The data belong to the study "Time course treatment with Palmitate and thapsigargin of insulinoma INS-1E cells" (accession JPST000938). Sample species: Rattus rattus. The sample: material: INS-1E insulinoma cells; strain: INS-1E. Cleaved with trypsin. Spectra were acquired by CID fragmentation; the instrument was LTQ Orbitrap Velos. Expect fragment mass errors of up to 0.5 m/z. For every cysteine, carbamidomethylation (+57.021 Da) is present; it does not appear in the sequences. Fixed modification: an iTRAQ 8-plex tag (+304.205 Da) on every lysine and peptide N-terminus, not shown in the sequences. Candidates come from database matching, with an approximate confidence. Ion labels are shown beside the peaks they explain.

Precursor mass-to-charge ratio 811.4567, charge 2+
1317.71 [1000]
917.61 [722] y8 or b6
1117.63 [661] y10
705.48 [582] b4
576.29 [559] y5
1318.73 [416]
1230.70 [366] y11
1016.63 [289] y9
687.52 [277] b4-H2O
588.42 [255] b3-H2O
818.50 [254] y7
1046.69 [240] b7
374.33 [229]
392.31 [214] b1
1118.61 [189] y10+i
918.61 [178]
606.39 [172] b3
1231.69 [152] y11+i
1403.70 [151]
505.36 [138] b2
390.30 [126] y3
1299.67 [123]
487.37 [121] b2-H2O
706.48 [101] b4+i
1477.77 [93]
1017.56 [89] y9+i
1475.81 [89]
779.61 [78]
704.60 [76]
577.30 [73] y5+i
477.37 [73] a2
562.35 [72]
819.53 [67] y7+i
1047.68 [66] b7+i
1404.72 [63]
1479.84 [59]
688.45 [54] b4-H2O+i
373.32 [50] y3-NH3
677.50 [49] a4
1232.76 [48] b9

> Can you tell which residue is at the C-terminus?
R, that is, arginine.

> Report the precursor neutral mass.
Mass (neutral) 1620.899 Da, computed as (m/z − 1.00728) × 2.

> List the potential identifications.
1. SITVVLEGENTR	99%

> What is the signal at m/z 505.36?
mz=505.36; ion=b2; description=the first 2 residues (SI), charge 1+

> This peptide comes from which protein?
DNA replication licensing factor MCM7 (Mcm7, A6KSS8, Rattus norvegicus), residues 252 to 263.